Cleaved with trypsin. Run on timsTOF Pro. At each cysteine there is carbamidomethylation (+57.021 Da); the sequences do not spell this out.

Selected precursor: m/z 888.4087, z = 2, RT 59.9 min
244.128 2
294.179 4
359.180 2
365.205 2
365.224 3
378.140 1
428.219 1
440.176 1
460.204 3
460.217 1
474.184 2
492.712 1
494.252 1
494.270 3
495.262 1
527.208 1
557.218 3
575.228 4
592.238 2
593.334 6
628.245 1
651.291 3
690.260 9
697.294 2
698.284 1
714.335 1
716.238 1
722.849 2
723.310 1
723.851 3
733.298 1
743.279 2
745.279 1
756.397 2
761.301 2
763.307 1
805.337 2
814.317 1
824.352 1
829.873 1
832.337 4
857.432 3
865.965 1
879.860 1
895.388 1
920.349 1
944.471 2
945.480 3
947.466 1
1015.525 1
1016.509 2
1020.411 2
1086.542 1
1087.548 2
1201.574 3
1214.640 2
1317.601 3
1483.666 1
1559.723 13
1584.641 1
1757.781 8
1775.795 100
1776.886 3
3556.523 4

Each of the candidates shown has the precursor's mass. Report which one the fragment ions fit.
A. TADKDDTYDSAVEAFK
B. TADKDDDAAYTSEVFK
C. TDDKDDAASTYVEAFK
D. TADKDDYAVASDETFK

The answer is C. b and y ion matches: 5 for A, 5 for B, 19 for C and 1 for D.

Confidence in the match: almost certain
Assigned peaks: y2 (294.179); y3 (365.224); b4 (460.204); DDKD internal (474.184); y4 (494.252); b5-H2O (557.218); b5 (575.228); b11++ (592.238); y5 (593.334); b6 (690.260); b13-H2O++ (697.294); y13-NH3++ (714.335); y13++ (722.849); b14-NH3++ (733.298); b7-H2O (743.279); y6 (756.397); b7 (761.301); b8-H2O (814.317); b8 (832.337); y7 (857.432); y8 (944.471); y9 (1015.525); b10 (1020.411); y10 (1086.542); y11 (1201.574); y14 (1559.723); precursor (1775.795)